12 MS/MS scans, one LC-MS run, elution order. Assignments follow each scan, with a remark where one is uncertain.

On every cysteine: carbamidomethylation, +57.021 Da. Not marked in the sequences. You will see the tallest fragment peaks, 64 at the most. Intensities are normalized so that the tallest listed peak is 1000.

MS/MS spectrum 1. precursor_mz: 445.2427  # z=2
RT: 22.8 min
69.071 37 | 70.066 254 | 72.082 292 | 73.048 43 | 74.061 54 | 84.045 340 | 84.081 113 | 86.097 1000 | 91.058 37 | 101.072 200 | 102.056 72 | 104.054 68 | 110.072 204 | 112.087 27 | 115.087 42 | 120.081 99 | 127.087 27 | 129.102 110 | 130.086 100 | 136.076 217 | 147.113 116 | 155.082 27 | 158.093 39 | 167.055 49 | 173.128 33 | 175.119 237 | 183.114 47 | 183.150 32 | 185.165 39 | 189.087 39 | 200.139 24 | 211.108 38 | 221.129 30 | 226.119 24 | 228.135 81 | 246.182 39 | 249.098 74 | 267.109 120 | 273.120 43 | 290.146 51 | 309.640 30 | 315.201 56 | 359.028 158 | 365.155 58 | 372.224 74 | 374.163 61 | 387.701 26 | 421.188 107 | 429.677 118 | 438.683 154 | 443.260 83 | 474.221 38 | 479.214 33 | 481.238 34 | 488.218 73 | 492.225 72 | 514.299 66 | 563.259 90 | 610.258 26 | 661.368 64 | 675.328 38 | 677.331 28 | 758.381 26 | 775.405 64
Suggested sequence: HETLYVK
Estimated confidence: 0.40
Ion assignments:
y_1: 147.11
y_2: 246.18
b_2: 267.11
b_4: 481.24
y_1-H2O: 129.10
y_1-NH3: 130.09
b_2-H2O: 249.10
immonium V: 72.08
immonium T: 74.06
immonium E-H2O: 84.05
immonium K-NH3: 84.08
immonium L/I: 86.10
immonium E: 102.06
immonium H: 110.07
immonium Y: 136.08

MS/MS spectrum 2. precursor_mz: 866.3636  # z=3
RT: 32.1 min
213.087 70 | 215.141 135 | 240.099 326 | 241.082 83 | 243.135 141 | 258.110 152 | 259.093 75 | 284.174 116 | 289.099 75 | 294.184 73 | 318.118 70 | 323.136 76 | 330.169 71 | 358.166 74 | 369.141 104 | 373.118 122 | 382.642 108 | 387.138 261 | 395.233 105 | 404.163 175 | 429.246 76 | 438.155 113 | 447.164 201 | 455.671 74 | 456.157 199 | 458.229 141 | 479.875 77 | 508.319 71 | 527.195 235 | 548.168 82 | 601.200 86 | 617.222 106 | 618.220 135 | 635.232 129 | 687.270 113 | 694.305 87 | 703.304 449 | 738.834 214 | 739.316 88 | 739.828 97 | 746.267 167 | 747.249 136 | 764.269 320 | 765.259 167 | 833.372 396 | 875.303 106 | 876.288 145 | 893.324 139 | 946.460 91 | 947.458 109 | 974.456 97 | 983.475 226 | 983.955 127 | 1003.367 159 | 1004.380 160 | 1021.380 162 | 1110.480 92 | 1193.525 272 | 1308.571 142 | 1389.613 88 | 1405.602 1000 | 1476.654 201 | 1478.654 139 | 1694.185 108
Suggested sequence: QQM(+15.99)CAEEQVAPDCSINQCFHK as its M+1 isotope
Estimated confidence: 0.99
Ion assignments:
y_2: 284.17
y_6: 833.37
y_7: 946.46
y_9: 1193.53
y_10: 1308.57
y_11: 1405.60
y_11 2+: 703.30
y_12: 1476.65
y_12 2+: 738.83
b_3: 404.16
b_5: 635.23
b_6: 764.27
b_7: 893.32
b_8: 1021.38
y_11-H2O 2+: 694.31
b_2-NH3: 240.10
b_3-NH3: 387.14
b_5-H2O: 617.22
b_6-H2O: 746.27
b_6-NH3: 747.25
b_7-H2O: 875.30
b_7-NH3: 876.29
b_8-H2O: 1003.37
PD internal: 213.09
EE-H2O internal: 241.08
EQ internal: 258.11
EE internal: 259.09
QC internal: 289.10
PDC internal: 373.12
b_5-H2O 13C: 618.22
y_7 13C: 947.46

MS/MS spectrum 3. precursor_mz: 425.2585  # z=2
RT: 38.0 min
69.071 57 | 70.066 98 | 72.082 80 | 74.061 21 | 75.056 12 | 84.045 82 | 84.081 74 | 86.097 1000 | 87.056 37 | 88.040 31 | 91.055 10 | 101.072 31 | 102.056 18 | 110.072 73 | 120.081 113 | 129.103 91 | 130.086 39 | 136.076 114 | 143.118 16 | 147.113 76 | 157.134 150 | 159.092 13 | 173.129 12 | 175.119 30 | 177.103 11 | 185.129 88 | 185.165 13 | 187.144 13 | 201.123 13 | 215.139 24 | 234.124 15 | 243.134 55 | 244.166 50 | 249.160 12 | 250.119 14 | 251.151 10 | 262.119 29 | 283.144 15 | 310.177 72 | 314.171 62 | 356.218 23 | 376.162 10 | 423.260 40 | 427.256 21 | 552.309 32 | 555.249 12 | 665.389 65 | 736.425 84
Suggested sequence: IAELIYK
Estimated confidence: 0.80
Ion assignments:
y_1: 147.11
y_2: 310.18
y_3: 423.26
y_5: 665.39
y_6: 736.43
b_2: 185.13
b_3: 314.17
b_4: 427.26
y_1-H2O: 129.10
y_1-NH3: 130.09
a_2: 157.13
EL-CO internal: 215.14
EL internal: 243.13
ELI internal: 356.22
immonium E-H2O: 84.05
immonium K-NH3: 84.08
immonium L/I: 86.10
immonium E: 102.06
immonium Y: 136.08

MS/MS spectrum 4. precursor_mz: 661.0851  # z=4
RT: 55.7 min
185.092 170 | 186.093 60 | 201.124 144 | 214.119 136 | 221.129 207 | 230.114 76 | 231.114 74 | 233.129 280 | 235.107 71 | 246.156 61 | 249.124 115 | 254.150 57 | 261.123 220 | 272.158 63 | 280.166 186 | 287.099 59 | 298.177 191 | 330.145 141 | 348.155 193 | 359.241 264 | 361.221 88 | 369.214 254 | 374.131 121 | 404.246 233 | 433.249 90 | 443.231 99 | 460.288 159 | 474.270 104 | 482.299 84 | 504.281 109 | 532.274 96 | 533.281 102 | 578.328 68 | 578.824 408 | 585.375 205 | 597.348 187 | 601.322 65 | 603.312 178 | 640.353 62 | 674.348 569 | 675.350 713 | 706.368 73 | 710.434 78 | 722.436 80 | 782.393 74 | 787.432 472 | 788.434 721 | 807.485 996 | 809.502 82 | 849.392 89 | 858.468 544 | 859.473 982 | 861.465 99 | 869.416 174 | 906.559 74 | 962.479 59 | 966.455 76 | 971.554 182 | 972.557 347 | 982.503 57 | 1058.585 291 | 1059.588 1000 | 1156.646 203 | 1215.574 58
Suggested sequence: FTVNLHTNTADFSGNDVPLHVSVR as its M+1 isotope
Estimated confidence: 0.40
Also possible: FTVN(+0.98)LHTNTADFSGNDVPLHVSVR (0.25); FTVNLHTN(+0.98)TADFSGNDVPLHVSVR (0.20)
Ion assignments, taking the likeliest candidate:
y_3: 361.22
y_4: 460.29
y_5: 597.35
y_6: 710.43
y_7: 807.49
y_7 2+: 404.25
y_8: 906.56
b_2: 249.12
b_2-H2O: 231.11
a_2: 221.13

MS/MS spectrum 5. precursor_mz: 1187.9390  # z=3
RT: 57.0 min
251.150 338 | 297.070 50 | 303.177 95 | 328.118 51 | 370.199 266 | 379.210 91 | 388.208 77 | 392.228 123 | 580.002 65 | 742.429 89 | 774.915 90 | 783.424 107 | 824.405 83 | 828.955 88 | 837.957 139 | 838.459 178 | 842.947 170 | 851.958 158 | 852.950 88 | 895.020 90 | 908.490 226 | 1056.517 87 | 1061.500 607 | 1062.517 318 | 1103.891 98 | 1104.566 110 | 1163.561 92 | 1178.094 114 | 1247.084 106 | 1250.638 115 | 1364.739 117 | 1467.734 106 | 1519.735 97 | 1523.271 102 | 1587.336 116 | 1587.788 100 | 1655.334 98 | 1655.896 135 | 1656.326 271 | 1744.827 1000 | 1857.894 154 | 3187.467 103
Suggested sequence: HIHLQLVNIHMAASHLPESEQIPSLNSMEQR as its M+2 isotope
Estimated confidence: 0.90
Ion assignments:
y_2: 303.18
y_9: 1061.50
y_15: 1744.83
y_16: 1857.89
y_29 2+: 1655.33
y_29 3+: 1103.89
b_2: 251.15
b_3: 388.21
b_6: 742.43
b_14 2+: 783.42
b_15 2+: 851.96
b_16 2+: 908.49
b_3-H2O: 370.20
b_14-NH3 2+: 774.92
b_15-H2O 2+: 842.95
HLQ internal: 379.21

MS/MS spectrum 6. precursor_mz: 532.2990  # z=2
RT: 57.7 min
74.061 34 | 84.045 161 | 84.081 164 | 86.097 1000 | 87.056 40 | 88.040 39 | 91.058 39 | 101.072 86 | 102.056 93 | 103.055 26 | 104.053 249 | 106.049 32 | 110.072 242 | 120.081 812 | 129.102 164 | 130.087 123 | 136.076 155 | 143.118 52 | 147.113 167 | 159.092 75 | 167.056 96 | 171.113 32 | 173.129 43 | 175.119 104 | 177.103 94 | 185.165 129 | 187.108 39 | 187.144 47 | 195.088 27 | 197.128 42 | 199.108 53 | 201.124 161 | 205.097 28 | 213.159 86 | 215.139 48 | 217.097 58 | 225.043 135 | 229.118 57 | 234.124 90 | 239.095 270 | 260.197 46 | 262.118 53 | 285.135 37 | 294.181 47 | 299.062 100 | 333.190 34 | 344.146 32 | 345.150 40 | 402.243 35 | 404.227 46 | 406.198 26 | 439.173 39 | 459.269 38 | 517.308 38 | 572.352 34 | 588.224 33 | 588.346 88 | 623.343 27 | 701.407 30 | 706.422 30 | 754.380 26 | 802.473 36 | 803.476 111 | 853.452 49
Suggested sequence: FNTLALAGTR
Estimated confidence: 0.75
Ion assignments:
y_1: 175.12
y_3: 333.19
y_4: 404.23
y_5: 517.31
y_6: 588.35
y_8: 802.47
b_2: 262.12
b_3-H2O: 345.15
a_2: 234.12
immonium T: 74.06
immonium L/I: 86.10
immonium N: 87.06
immonium F: 120.08

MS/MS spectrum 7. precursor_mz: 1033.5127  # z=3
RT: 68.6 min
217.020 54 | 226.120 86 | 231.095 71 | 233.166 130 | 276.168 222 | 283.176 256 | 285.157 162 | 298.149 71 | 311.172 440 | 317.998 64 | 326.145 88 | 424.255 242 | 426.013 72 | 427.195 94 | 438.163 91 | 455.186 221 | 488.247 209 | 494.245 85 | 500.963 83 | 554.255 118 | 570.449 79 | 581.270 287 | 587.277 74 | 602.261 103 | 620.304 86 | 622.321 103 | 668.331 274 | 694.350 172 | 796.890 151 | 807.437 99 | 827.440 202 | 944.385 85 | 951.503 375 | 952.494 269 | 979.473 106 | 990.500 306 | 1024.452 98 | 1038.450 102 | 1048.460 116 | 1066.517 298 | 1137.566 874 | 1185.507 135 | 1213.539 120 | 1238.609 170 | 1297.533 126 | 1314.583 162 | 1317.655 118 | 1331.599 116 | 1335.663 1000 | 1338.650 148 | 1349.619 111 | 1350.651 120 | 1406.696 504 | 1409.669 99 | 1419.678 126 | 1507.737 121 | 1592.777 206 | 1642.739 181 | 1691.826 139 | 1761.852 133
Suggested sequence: FLGLSTHAYFPNNEVAPTADGSLISTMSR as its M+2 isotope
Estimated confidence: 0.90
Ion assignments:
y_4: 494.25
y_5: 581.27
y_6: 694.35
y_7: 807.44
y_9: 951.50
y_10: 1066.52
y_12: 1238.61
y_13: 1335.66
y_13 2+: 668.33
y_14: 1406.70
b_8: 827.44
b_9: 990.50
b_10: 1137.57
b_16: 1761.85
y_13-H2O: 1317.66
b_27-NH3 2+: 1409.67
a_2: 233.17
STH internal: 326.15
PNNE internal: 455.19
PNNEV internal: 554.26

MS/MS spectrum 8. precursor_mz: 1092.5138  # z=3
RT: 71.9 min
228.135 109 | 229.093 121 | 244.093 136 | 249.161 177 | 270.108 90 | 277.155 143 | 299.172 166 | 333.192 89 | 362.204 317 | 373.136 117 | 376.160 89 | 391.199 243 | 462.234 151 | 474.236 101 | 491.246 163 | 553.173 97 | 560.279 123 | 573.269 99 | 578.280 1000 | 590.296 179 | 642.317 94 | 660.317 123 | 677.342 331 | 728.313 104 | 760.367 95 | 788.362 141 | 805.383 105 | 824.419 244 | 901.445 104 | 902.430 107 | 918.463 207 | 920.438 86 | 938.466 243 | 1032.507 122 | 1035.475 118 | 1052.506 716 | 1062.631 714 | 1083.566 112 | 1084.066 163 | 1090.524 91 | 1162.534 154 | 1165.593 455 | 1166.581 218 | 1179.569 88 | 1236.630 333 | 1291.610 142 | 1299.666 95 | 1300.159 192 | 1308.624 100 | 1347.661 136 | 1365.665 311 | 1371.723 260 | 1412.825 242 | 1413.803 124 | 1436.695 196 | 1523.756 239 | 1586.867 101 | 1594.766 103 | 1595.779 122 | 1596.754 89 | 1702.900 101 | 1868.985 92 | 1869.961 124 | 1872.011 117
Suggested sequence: LYNAGASQLNFEDQEASAEAINNFVSENTK as its M+1 isotope
Estimated confidence: 0.98
Ion assignments:
y_3: 362.20
y_4: 491.25
y_5: 578.28
y_6: 677.34
y_7: 824.42
y_8: 938.47
y_9: 1052.51
y_10: 1165.59
y_11: 1236.63
y_12: 1365.67
y_13: 1436.70
y_14: 1523.76
y_15: 1594.77
b_2: 277.16
b_3: 391.20
b_4: 462.23
b_6: 590.30
b_8: 805.38
b_9: 918.46
b_10: 1032.51
b_11: 1179.57
b_12: 1308.62
y_6-NH3: 660.32
y_8-H2O: 920.44
y_9-NH3: 1035.48
y_12-H2O: 1347.66
b_6-NH3: 573.27
b_8-NH3: 788.36
b_9-NH3: 901.45
b_11-NH3: 1162.53
b_12-NH3: 1291.61
a_2: 249.16
LN internal: 228.14
NN internal: 229.09
DQ internal: 244.09
AIN internal: 299.17
EDQ internal: 373.14
NNF internal: 376.16
y_15 13C: 1595.78

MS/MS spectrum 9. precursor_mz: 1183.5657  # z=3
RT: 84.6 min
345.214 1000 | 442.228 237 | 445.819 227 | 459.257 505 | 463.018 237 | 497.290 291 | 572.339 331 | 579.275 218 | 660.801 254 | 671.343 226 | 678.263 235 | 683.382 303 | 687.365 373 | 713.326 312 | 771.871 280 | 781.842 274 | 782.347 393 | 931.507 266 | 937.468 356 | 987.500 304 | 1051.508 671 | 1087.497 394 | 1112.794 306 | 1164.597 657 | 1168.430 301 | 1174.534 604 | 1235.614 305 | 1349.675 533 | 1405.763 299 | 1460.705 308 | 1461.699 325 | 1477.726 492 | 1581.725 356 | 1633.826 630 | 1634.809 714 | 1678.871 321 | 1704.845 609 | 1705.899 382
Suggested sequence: HVLFSVSDSDSYSSSLMAGVQNAINSYDLNPTK as its M+2 isotope
Estimated confidence: 0.99
Ion assignments:
y_3: 345.21
y_4: 459.26
y_5: 572.34
y_6: 687.37
y_8: 937.47
y_9: 1051.51
y_10: 1164.60
y_11: 1235.61
y_12: 1349.68
y_13: 1477.73
y_15: 1633.83
y_16: 1704.85
b_4: 497.29
b_6: 683.38
b_10: 1087.50
b_11: 1174.53
y_4-NH3: 442.23
y_13-NH3: 1460.71
y_13-NH3 13C: 1461.70

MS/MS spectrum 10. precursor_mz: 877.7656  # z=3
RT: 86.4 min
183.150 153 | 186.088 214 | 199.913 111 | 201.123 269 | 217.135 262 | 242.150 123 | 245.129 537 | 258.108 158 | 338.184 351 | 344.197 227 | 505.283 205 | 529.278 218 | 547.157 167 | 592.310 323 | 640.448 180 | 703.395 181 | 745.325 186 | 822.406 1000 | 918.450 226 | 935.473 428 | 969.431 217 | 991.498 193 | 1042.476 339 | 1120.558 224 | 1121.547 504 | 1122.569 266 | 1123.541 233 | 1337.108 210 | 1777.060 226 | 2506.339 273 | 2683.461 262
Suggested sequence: NAPFVIYDEATSSLDAITESNIMK as its M+2 isotope
Estimated confidence: 0.90
Ion assignments:
y_4: 505.28
y_5: 592.31
y_7: 822.41
y_8: 935.47
y_10: 1121.55
b_2: 186.09
b_5: 529.28
y_8-NH3: 918.45
y_19-NH3 2+: 1042.48
SL internal: 201.12
PF-CO internal: 217.14
PF internal: 245.13
PFV internal: 344.20

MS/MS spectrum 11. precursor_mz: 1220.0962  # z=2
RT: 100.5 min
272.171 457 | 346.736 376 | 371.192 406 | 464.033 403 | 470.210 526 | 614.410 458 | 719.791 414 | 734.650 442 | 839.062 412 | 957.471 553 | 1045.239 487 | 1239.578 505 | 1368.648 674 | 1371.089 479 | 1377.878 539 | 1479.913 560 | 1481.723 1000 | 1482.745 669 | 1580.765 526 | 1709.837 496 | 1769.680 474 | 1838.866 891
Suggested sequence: IGMGQIEEVIEQAEYELETTR as its M+1 isotope
Estimated confidence: 0.90
Ion assignments:
y_10: 1239.58
y_11: 1368.65
y_12: 1481.72
y_13: 1580.77
y_14: 1709.84
y_15: 1838.87
b_9: 957.47
b_5-NH3: 470.21
QIE internal: 371.19

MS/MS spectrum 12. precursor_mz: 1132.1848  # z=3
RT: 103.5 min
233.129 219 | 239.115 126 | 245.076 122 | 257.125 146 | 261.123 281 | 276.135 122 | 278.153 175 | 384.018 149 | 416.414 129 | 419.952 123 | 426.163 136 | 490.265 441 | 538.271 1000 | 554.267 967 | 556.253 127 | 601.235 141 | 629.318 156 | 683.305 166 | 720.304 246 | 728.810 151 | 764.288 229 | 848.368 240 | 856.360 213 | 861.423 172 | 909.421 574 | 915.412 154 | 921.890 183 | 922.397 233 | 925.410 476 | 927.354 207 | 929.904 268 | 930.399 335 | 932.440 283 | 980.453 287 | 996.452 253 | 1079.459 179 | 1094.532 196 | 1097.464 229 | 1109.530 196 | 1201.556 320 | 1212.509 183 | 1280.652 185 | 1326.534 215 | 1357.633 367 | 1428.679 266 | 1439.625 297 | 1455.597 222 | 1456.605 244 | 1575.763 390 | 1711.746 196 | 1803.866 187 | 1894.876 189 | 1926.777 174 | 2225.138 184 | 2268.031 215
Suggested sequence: YPMDQEFSVDNLQQFVDEVLAGNAEP(+15.99)YMK as its M+1 isotope
Estimated confidence: 0.50
Also possible: YPMDQEFSVDNLQQFVDEVLAGNAEPYM(+15.99)K as its M+1 isotope (0.40)
Positional isomers that this scan does not fully resolve.
Ion assignments, taking the likeliest candidate:
y_2: 278.15
y_4: 554.27
y_5: 683.31
y_8: 925.41
y_9: 996.45
y_10: 1109.53
b_2: 261.12
b_6: 764.29
b_9: 1097.46
b_10: 1212.51
b_11: 1326.53
b_12: 1439.63
b_9-H2O: 1079.46
a_2: 233.13

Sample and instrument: Enzyme used for proteolysis: trypsin. Fragmentation = HCD.